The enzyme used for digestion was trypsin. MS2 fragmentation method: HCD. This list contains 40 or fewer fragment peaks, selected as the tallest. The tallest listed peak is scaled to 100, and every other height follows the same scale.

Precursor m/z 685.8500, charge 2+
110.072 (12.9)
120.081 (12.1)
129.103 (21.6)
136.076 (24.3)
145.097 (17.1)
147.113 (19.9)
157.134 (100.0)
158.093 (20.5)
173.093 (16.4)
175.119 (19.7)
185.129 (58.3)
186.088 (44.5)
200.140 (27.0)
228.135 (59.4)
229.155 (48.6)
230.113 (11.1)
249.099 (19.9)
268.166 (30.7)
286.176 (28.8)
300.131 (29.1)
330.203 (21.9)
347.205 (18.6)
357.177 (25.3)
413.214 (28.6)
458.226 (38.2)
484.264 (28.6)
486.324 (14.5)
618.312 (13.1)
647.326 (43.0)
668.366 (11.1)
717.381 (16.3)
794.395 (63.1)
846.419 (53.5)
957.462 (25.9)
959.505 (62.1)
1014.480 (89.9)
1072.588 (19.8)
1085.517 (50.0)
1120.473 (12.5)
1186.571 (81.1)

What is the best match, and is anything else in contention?
AITAGYFYHTAR
Match probability: 0.99

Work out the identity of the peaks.
y1 = 175.119, y3 = 347.205, y4 = 484.264, y5 = 647.326, y6 = 794.395, y7 = 957.462, y8 = 1014.480, y9 = 1085.517, y10 = 1186.571, b2 = 185.129, b3 = 286.176, y1-NH3 = 158.093, b3-H2O = 268.166, a2 = 157.134, internal TA-CO = 145.097, internal TA = 173.093, internal TAG = 230.113, imm. H = 110.072, imm. F = 120.081, imm. Y = 136.076

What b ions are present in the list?
b2 and b3.

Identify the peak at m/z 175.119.
The m/z 175.119 peak is y1, meaning the last residue (R), charge 1+.